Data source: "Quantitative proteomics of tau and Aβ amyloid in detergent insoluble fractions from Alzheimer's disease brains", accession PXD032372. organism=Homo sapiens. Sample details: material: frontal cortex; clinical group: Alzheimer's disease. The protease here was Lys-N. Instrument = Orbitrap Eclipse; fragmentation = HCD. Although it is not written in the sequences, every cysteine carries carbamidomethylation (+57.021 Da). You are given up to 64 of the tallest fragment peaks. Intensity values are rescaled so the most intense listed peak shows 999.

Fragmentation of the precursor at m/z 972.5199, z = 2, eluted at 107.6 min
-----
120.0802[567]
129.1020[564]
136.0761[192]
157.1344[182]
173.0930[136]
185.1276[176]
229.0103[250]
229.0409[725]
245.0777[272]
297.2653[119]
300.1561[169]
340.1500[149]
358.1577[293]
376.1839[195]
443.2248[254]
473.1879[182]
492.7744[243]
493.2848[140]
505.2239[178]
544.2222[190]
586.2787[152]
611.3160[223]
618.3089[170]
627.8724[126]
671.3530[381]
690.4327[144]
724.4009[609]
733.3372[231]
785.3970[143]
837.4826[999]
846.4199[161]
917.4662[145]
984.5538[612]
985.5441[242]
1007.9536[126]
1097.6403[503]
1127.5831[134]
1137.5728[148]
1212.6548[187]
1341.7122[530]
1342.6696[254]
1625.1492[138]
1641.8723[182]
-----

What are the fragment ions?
[(443.22, "b4"), (611.32, "b6"), (724.40, "b7"), (837.48, "b8"), (984.55, "b9"), (492.77, "b9++"), (1097.64, "b10"), (1212.65, "b11"), (1341.71, "b12"), (671.35, "b12++"), (785.40, "b14++"), (173.09, "y2-H2O"), (157.13, "int. AI-CO"), (185.13, "int. AI"), (245.08, "int. DE"), (300.16, "int. IDA"), (340.15, "int. IDE-H2O"), (358.16, "int. IDE"), (376.18, "int. FID"), (473.19, "int. DEID"), (120.08, "imm. F")]

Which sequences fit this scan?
{"KENAPAIIFIDEIDAIAT": "99%"}

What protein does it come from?
26S proteasome regulatory subunit 6B (PSMC4, P43686), residues 255 to 272.

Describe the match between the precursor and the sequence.
Calculated m/z: 972.5199; error: 0.0 ppm.